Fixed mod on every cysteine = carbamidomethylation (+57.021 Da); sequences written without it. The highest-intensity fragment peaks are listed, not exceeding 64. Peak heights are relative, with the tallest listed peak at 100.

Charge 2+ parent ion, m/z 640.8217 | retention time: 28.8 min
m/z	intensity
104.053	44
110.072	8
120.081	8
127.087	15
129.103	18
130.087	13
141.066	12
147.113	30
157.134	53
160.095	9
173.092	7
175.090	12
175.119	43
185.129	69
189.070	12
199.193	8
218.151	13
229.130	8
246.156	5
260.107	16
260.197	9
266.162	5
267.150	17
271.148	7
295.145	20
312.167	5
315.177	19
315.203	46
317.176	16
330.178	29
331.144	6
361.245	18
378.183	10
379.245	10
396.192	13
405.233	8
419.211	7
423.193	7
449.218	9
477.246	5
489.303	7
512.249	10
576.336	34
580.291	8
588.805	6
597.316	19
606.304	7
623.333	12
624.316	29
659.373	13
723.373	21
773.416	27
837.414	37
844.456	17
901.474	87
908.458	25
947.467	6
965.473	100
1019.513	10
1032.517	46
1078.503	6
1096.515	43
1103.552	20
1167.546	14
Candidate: IAMGANM[Oxidation]SQTIK
Probability: 0.99
PTMs: oxidation on M7 | Calculated mass: 1279.6264 Da | Error: +1.9 ppm | Matched intensity: 63% | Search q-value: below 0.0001 | Measured neutral mass: 1279.629 Da | Stretches of unproven order: none
Annotation: 104.053 (immonium M) | 129.103 (y1-H2O) | 130.087 (y1-NH3) | 147.113 (y1) | 157.134 (a2) | 185.129 (b2) | 189.070 (int. MG) | 260.107 (int. AMG) | 260.197 (y2) | 331.144 (int. AMGA) | 361.245 (y3) | 419.211 (y7^2+) | 489.303 (y4) | 576.336 (y5) | 659.373 (y6-CH4SO) | 723.373 (y6) | 773.416 (y7-CH4SO) | 837.414 (y7) | 844.456 (y8-CH4SO) | 901.474 (y9-CH4SO) | 908.458 (y8) | 947.467 (y9-H2O) | 965.473 (y9) | 1032.517 (y10-CH4SO) | 1078.503 (y10-H2O) | 1096.515 (y10) | 1103.552 (y11-CH4SO) | 1167.546 (y11)

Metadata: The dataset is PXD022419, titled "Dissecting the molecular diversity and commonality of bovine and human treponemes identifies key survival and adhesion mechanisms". Conditions of this sample: organism: Treponema phagedenis; material: cell pellet. Cleavage enzyme: trypsin. Tandem mass spectra were obtained on Q Exactive.